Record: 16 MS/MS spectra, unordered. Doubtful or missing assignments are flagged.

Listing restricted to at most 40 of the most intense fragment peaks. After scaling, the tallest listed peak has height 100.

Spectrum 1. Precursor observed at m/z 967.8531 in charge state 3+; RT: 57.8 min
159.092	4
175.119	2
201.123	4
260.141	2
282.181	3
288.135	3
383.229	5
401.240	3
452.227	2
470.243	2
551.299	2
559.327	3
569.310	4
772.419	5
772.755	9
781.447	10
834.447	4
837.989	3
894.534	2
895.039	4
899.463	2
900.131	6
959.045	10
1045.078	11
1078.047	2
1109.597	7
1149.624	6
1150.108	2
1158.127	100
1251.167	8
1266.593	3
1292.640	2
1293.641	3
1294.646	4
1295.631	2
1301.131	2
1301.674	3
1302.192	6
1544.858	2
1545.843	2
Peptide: LSVTWPEGDELLPNE[Methyl]VRPAGTPIGALR
Est. probability: 20%
Could also be: LSVTWPEGDELLPNEVR[Methyl]PAGTPIGALR (15%); another sequence or form (65%)
The site of the modification is ambiguous.
Measured neutral mass: 2900.537 Da
Ion assignments (best match):
  159.092 immonium W
  175.119 y1
  201.123 b2
  260.141 int. TW-CO
  282.181 b3-H2O
  288.135 int. TW
  383.229 b4-H2O
  401.240 b4
  569.310 b5-H2O
  781.447 y15++
  837.989 y16++
  894.534 y17++
  895.039 y17++ isotope
  959.045 y18++
  1045.078 y20++
  1109.597 y21++
  1149.624 y22-NH3++
  1158.127 y22++
  1251.167 y23++
  1301.674 y24++
  1544.858 y15-NH3

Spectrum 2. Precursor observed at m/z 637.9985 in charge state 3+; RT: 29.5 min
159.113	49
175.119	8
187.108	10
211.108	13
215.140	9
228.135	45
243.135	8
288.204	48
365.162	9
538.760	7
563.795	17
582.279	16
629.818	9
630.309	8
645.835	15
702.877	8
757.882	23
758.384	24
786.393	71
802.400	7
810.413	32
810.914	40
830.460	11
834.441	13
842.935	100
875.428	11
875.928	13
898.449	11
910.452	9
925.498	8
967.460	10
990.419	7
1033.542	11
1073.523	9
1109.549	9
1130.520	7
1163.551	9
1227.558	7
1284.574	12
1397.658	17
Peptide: unknown
Measured neutral mass: 1910.974 Da

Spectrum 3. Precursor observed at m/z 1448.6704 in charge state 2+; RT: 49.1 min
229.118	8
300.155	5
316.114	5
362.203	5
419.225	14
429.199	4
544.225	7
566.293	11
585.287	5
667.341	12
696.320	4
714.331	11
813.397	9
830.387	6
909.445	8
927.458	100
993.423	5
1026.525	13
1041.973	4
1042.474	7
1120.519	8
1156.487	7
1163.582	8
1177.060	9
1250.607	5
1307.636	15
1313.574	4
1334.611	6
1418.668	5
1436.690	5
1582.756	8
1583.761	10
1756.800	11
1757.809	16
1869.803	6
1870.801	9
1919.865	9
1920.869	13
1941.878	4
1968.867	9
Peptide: not identified
Measured neutral mass: 2895.326 Da

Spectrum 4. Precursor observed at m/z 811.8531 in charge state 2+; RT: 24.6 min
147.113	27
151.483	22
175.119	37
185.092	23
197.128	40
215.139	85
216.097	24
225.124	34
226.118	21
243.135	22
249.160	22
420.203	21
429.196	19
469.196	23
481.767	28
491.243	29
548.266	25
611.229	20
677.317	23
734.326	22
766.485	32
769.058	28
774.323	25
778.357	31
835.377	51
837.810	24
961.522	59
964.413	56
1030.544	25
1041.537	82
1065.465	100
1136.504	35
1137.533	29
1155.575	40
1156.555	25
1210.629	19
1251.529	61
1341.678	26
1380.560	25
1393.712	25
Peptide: ELEDATETAD[Carbamidomethyl]AMNR
Est. probability: 65%
Could also be: another sequence or form (35%)
Measured neutral mass: 1621.692 Da
Ion assignments:
  175.119 y1
  215.139 a2
  225.124 b2-H2O
  243.135 b2
  420.203 y3
  429.196 int. LEDA
  469.196 b4-H2O
  491.243 y4
  734.326 y6
  835.377 y7
  964.413 y8
  1065.465 y9
  1136.504 y10
  1251.529 y11
  1380.560 y12

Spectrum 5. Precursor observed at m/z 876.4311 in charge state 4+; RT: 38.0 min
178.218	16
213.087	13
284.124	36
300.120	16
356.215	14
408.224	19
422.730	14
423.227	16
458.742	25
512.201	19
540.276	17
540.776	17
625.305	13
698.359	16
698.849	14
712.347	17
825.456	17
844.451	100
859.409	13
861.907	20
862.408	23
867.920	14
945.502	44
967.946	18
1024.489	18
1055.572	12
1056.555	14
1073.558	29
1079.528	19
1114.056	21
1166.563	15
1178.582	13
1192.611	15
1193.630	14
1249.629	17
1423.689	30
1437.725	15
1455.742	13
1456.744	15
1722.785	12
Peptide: RPPGVHNSAYIGC[Propionamide]PSDPDLPADVQTPSSVELGR
Est. probability: 40%
Could also be: another sequence or form (60%)
Measured neutral mass: 3501.695 Da
Ion assignments:
  213.087 int. DP
  284.124 int. PAD
  300.120 int. PSD
  422.730 y8++
  423.227 b8++
  458.742 b9++
  512.201 int. PSDPD
  540.276 b10++
  540.776 b10++ isotope
  712.347 b13++
  844.451 y8
  861.907 b16++
  862.408 b16++ isotope
  945.502 y9
  967.946 b18++
  1024.489 b19++
  1073.558 y10
  1079.528 b10
  1192.611 b11
  1249.629 b12
  1423.689 b13
  1437.725 y14-H2O
  1455.742 y14
  1456.744 y14 isotope
  1722.785 b16

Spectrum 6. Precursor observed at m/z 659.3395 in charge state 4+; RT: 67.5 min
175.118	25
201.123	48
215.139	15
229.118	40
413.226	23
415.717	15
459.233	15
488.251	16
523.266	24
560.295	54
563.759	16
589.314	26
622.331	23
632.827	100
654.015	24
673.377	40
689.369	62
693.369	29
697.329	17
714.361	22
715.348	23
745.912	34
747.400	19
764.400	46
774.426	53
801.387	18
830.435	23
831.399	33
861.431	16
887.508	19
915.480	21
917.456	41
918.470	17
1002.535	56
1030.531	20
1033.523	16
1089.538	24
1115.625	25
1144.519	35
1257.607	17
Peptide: MPDLFIIGSGEAMLQLIPPFQC[Carbamidomethyl]R as its M+1 isotope
Est. probability: 60%
Could also be: another sequence or form (40%)
Measured neutral mass: 2633.329 Da (M+1 peak)
Ion assignments:
  175.118 y1
  459.233 y7++
  693.369 y11-NH3++
  830.435 b7
  917.456 y7
  1030.531 y8

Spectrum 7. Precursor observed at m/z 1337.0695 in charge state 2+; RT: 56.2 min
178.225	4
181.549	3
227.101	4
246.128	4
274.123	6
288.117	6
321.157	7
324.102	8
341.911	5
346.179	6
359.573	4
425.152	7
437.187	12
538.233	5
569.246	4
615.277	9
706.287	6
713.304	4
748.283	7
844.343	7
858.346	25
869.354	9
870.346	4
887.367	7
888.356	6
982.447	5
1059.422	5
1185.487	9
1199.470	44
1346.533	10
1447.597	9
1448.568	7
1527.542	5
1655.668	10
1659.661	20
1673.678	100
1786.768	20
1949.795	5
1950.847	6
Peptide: GETYC[Carbamidomethyl]LYLPETFPEDGGEYMC[Propionamide]K
Est. probability: 40%
Could also be: another sequence or form (60%)
Measured neutral mass: 2672.124 Da
Ion assignments:
  227.101 int. PE
  246.128 int. C[Carbamidomethyl]L-CO
  274.123 int. C[Carbamidomethyl]L
  288.117 b3
  321.157 y2
  324.102 int. YC[Carbamidomethyl]
  437.187 int. YC[Carbamidomethyl]L
  538.233 int. TYC[Carbamidomethyl]L
  706.287 b6-H2O
  858.346 y7
  869.354 b7-H2O
  887.367 b7
  982.447 b8-H2O
  1199.470 y10
  1346.533 y11
  1447.597 y12
  1655.668 y14-H2O
  1673.678 y14
  1786.768 y15
  1949.795 y16

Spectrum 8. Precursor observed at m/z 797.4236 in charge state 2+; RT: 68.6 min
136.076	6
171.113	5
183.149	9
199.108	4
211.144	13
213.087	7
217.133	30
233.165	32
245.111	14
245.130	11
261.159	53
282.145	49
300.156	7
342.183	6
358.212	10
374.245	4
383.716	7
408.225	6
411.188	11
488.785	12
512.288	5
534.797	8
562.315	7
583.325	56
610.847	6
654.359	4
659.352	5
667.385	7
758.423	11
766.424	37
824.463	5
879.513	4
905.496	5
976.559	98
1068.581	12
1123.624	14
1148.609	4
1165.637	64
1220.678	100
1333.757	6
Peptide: [Formyl]-GITEPPFGIFVFNK
Est. probability: 80%
Could also be: GIT[Formyl]EPPFGIFVFNK (5%); another sequence or form (15%)
The site of the modification is ambiguous.
Measured neutral mass: 1592.833 Da
Ion assignments (best match):
  171.113 a2
  199.108 b2
  261.159 y2
  282.145 b3-H2O
  300.156 b3
  342.183 int. PPF
  408.225 y3
  411.188 b4-H2O
  512.288 int. PPFGI
  534.797 y9++
  583.325 y10++
  654.359 y5
  659.352 int. PPFGIF
  824.463 y7
  1068.581 y9
  1148.609 y10-NH3
  1165.637 y10

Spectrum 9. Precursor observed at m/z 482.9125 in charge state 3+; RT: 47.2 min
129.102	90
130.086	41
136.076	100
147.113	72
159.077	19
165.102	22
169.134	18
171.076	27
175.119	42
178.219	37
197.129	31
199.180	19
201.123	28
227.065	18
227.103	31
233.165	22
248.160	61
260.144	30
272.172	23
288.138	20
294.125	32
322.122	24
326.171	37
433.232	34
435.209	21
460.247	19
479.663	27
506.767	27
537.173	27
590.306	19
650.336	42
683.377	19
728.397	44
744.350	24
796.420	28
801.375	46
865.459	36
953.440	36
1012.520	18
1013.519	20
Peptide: FC[Propionamide]LFHSFFVTK
Est. probability: 90%
Intensity explained: 45%
Measured neutral mass: 1445.716 Da
Ion assignments:
  129.102 y1-H2O
  130.086 y1-NH3
  147.113 y1
  248.160 y2
  294.125 a2
  322.122 b2
  433.232 y7++
  435.209 b3
  506.767 y8++
  650.336 y10++
  728.397 y6
  865.459 y7
  953.440 b7
  1012.520 y8
  1013.519 y8 isotope

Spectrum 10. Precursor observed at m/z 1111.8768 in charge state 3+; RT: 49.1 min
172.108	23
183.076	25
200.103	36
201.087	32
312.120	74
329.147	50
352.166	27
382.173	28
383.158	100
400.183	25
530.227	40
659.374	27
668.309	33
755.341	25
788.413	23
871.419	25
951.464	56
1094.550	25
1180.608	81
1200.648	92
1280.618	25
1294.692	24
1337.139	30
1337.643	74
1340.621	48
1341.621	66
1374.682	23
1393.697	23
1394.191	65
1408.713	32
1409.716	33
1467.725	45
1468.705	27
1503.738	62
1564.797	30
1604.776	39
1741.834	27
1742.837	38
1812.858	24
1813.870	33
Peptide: QAEAFLNNQEYVLAHT[Formyl]EM[Oxidation]PTTLEGAEAAIK
Est. probability: 35%
Could also be: another sequence or form (65%)
Measured neutral mass: 3332.609 Da
Ion assignments:
  172.108 a2
  183.076 b2-NH3
  200.103 b2
  201.087 int. AE
  312.120 b3-NH3
  329.147 b3
  382.173 b4-H2O
  383.158 b4-NH3
  400.183 b4
  530.227 b5-NH3
  659.374 y7
  788.413 y8
  1200.648 y12
  1280.618 y23++
  1337.643 y24++
  1394.191 y25++
  1467.725 y26++
  1742.837 y16
  1813.870 y17

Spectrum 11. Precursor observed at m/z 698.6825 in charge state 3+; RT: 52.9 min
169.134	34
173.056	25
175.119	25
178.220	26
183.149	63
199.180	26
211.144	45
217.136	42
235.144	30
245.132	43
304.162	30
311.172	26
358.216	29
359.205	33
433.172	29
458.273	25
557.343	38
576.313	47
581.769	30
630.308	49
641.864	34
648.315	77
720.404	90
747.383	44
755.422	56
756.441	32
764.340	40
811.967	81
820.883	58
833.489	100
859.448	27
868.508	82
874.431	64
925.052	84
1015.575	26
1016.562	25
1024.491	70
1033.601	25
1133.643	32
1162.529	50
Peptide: THFLMPFPVNYVGE[Methyl]C[Carbamidomethyl]IR
Est. probability: 40%
Could also be: another sequence or form (60%)
Measured neutral mass: 2093.026 Da
Ion assignments:
  175.119 y1
  630.308 b5
  648.315 y5
  747.383 y6
  874.431 b7
  1024.491 y8

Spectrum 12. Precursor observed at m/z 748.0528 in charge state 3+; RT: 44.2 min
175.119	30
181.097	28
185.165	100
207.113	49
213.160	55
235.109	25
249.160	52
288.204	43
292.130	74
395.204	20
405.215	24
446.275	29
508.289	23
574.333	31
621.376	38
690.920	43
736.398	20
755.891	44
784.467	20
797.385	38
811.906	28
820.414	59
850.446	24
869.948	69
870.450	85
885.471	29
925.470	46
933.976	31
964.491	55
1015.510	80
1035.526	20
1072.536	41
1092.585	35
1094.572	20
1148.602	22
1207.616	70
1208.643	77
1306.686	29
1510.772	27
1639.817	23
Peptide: no reliable match
Measured neutral mass: 2241.137 Da

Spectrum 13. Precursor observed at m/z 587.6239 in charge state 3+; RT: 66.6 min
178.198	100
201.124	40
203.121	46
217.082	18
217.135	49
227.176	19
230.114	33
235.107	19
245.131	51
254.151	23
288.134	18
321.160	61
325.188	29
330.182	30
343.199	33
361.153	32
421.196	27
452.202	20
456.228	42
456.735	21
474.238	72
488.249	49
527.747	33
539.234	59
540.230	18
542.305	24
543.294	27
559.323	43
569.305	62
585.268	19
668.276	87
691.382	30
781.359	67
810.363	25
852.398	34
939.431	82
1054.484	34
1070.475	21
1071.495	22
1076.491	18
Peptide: MVVTFLMSALESMC[Propionamide]K
Est. probability: 40%
Could also be: another sequence or form (60%)
Measured neutral mass: 1759.850 Da
Ion assignments:
  203.121 a2
  321.160 y2
  330.182 b3
  452.202 y3
  539.234 y4
  668.276 y5
  691.382 b6
  781.359 y6
  852.398 y7
  939.431 y8
  1070.475 y9

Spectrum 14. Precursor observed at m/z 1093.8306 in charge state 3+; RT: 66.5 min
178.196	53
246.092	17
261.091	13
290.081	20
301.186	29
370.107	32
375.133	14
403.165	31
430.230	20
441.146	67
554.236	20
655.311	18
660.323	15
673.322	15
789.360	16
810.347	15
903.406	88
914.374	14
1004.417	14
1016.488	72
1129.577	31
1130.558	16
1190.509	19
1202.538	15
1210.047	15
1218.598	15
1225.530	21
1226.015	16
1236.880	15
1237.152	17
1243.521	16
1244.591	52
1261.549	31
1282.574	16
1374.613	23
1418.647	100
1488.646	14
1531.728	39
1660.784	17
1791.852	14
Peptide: no confident match
Measured neutral mass: 3278.470 Da

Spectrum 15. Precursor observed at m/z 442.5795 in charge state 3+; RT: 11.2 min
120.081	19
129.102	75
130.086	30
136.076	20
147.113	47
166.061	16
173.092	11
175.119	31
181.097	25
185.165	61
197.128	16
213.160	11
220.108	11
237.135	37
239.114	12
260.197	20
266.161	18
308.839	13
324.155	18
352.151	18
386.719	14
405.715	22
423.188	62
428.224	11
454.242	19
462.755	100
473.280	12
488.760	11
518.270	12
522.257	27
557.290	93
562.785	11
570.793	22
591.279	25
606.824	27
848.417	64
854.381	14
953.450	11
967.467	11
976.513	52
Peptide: IVHKGDEC[Propionamide]ILK
Est. probability: 70%
Could also be: another sequence or form (30%)
Measured neutral mass: 1324.717 Da
Ion assignments:
  129.102 y1-H2O
  130.086 y1-NH3
  147.113 y1
  185.165 a2
  213.160 b2
  260.197 y2
  488.760 y8++
  557.290 y9++
  606.824 y10++
  848.417 y7
  953.450 b8
  976.513 y8

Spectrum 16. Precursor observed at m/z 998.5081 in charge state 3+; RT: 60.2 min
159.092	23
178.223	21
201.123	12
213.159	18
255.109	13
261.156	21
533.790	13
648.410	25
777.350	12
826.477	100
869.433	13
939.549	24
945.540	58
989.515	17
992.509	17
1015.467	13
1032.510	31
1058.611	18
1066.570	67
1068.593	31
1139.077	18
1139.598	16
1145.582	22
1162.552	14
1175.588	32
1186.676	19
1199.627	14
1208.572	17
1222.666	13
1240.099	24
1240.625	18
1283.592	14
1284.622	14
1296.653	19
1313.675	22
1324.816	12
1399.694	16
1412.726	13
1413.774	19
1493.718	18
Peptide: VLLQGNEDYINASYVNMEIPAANLVNK as its M+1 isotope
Est. probability: 85%
Could also be: another sequence or form (15%)
Intensity explained: 43%
Measured neutral mass: 2992.502 Da (M+1 peak)
Ion assignments:
  213.159 b2
  261.156 y2
  826.477 y8
  869.433 b8
  939.549 y9
  992.509 p-NH3+++
  1015.467 b9-NH3
  1032.510 b9
  1068.593 y10
  1145.582 b10
  1175.588 y21-H2O++
  1199.627 y11
  1296.653 y12-NH3
  1313.675 y12
  1399.694 b13-H2O

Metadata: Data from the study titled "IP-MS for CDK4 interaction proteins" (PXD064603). The sample material stems from Homo sapiens. Flag immunoprecipitation-mass spectrometry was used to find proteins that interact with CDK4, seeking deubiquitinases that control CDK4 stability. HEK-293T cells were transfected with Flag-tagged CDK4 or an empty Flag vector and the anti-Flag pull-downs were compared. Sample conditions: strain: HEK-293T; material: cells; genotype: Flag empty vector; treatment: anti-Flag immunoprecipitation; time: 48 h after transfection; extract: Flag M2-agarose pull-down, SDS-PAGE. The digesting enzyme was trypsin. MS2 spectra: HCD, acquired on Orbitrap Fusion Lumos.